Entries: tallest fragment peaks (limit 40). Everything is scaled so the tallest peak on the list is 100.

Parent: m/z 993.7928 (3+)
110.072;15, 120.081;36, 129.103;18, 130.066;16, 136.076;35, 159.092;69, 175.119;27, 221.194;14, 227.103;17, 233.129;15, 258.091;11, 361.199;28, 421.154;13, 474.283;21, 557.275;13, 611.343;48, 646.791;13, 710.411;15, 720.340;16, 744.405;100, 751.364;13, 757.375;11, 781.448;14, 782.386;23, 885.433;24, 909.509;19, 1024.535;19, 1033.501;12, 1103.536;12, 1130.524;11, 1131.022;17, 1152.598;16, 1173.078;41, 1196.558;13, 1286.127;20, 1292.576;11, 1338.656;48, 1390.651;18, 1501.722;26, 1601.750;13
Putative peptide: YPC(cam)SLVGNWNTWYGEQDQAVHLWR
How sure: secure
Modified residues: carbamidomethylation on C3
Mass error: +0.2 ppm
Protein match: Protein NipSnap homolog 1 (NIPSNAP1, Q9BPW8)
Protein's organism: Homo sapiens
Precursor neutral mass: 2978.357 Da
Order taken from the database: Y1-C3, S4-V6, G7-T11, G14-E15
Peak identities: [(110.072, "immonium H"), (136.076, "immonium Y"), (159.092, "immonium W"), (175.119, "y1"), (233.129, "a2"), (258.091, "internal PC(cam)"), (361.199, "y2"), (421.154, "b3"), (474.283, "y3"), (557.275, "internal PC(cam)SLV"), (611.343, "y4"), (710.411, "y5"), (720.340, "b6"), (751.364, "y12++"), (781.448, "y6"), (909.509, "y7"), (1024.535, "y8"), (1130.524, "y18++"), (1131.022, "y18++ isotope"), (1152.598, "y9"), (1292.576, "b11"), (1338.656, "y11"), (1501.722, "y12")]

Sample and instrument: The sample was sourced from Homo sapiens. Sample details: material: bladder tissue; method: LC-MS/MS, Q Exactive HF. Precursors were fragmented using HCD.